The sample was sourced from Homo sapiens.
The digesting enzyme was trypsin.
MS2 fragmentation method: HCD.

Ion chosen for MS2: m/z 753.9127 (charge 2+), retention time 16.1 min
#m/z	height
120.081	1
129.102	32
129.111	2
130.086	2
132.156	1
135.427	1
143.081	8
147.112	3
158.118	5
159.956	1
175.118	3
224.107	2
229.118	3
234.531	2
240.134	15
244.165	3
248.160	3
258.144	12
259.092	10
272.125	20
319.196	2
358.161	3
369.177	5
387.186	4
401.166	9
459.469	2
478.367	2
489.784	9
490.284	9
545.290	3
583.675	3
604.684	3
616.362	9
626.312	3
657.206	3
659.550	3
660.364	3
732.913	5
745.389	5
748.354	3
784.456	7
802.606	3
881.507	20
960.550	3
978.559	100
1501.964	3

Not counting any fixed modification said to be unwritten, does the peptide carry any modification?
Yes, the peptide has carbamylation on the N-terminus.

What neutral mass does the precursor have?
Using (m/z − 1.00728) × 2, the mass is 1505.811 Da.

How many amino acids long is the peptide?
It has 14 residues.

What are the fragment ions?
y10	978.559
y1-H2O	129.102
y9	881.507
b2	272.125
internal EK-H2O	240.134
internal EK	258.144
internal EE	259.092
b3	401.166
y10²⁺ M+1	490.284
y6	616.362
y10²⁺	489.784
b1	143.081
y8	784.456
prec-NH3²⁺	745.389
internal EEK-H2O	369.177
internal EEK	387.186
y1	147.112
y2	248.160
b5	626.312
y10-H2O	960.550
y3	319.196
y1-NH3	130.086

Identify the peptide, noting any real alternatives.
[Carbamyl]-VEEKPPPAPSIATK (0.99)

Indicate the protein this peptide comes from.
Protein PRRC2C (PRRC2C, Q9Y520), residues 2864 to 2877.

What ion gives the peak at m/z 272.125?
At m/z 272.125: b2, corresponding to the first 2 residues (VE), charge 1+.

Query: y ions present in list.
y1, y2, y3, y6, y8, y9 and y10.

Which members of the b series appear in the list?
b1, b2, b3 and b5.